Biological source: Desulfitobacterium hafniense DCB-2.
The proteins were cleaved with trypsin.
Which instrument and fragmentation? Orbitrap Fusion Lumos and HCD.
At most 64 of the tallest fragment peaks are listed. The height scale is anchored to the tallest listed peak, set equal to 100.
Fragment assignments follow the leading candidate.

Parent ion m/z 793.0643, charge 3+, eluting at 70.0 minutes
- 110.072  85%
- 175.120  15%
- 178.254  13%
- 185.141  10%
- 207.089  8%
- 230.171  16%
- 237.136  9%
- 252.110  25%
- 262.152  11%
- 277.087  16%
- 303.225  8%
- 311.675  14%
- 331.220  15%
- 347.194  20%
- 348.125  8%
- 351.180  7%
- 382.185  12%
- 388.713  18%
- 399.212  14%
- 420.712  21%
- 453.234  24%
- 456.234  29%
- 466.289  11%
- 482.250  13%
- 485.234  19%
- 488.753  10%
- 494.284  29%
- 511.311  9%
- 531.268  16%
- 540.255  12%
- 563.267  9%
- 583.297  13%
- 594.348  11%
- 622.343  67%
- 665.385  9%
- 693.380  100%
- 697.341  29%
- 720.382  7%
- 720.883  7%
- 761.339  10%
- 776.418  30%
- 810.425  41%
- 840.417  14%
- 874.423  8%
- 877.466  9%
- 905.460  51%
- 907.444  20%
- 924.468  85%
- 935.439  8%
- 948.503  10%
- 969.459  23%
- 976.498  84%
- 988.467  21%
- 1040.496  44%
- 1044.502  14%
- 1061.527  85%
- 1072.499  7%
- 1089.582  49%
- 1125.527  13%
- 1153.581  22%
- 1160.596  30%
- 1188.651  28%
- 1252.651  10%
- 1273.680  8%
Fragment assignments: 175.12 y1; 262.15 y2; 399.21 y3; 761.34 y6; 874.42 y7; 988.47 y8; 1125.53 y9; 563.27 y9^2; 331.22 b1; 494.28 b2; 622.34 b3; 693.38 b4; 840.42 b5; 969.46 b6; 1040.50 b7; 1153.58 b8; 1252.65 b9; 382.19 y3-17; 482.25 y4-64; 583.30 y5-64; 697.34 y6-64; 810.43 y7-64; 924.47 y8-64; 1061.53 y9-64; 531.27 y9-64^2; 1160.60 y10-64; 1273.68 y11-64; 776.42 b5-64; 905.46 b6-64; 976.50 b7-64; 1089.58 b8-64; 1188.65 b9-64; 303.23 a1; 466.29 a2; 594.35 a3; 665.39 a4; 348.13 AM[+15.9949]E internal; 351.18 VHN internal; 110.07 immonium H; 230.17 intact tag
Top hit: [+229.1629]-TYQAM[+15.9949]EALVHNLNTM[+15.9949]HSR
Confidence: very strong, 99%
Next best: none
Modified residues: a TMT 6/10/11-plex tag on the N-terminus, oxidation on M5 and oxidation on M15; Chemical formula: C97[13C]4H162N29[15N]O32S2; Calculated monoisotopic mass: 2376.1517 Da; Error: +8.1 ppm; Bond coverage: 15 of 17; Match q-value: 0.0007; Protein: Anaerobic ribonucleoside-triphosphate reductase (Dhaf_0351, B8G1P5); Location: 334-351; Organism: Desulfitobacterium hafniense; Neutral mass: 2376.171 Da; Order not shown by the fragments: N13-M15